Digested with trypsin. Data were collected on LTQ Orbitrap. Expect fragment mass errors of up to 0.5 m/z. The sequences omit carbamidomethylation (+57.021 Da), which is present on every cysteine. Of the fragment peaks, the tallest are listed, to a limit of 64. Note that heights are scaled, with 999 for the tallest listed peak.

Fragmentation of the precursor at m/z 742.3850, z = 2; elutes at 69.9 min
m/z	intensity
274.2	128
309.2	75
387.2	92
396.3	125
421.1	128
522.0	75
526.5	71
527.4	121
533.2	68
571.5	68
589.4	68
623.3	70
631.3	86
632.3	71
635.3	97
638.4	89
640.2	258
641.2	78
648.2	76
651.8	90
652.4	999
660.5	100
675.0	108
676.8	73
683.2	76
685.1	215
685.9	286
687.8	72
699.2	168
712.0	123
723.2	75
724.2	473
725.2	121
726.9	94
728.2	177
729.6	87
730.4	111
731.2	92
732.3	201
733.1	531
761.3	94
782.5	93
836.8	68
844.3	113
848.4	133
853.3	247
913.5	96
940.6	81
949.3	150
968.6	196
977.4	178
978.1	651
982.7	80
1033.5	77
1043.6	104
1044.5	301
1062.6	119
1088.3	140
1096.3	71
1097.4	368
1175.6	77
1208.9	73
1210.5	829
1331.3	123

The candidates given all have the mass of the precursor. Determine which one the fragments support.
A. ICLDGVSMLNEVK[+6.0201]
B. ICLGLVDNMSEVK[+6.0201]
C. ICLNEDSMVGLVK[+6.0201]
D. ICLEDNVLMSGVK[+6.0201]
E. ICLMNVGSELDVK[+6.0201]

Option D, ICLEDNVLMSGVK[+6.0201].

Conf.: very high, 99%
Peak labels:
m/z 309.2: y3
m/z 396.3: y4
m/z 527.4: y5
m/z 640.2: y6
m/z 853.3: y8
m/z 968.6: y9
m/z 1097.4: y10
m/z 1210.5: y11
m/z 685.9: y12++
m/z 274.2: b2
m/z 387.2: b3
m/z 631.3: b5
m/z 844.3: b7
m/z 1088.3: b9
m/z 1175.6: b10
m/z 623.3: y6-NH3
m/z 676.8: y12-H2O++
m/z 728.2: b6-NH3
m/z 733.1: parent-H2O++
m/z 641.2: y6 13C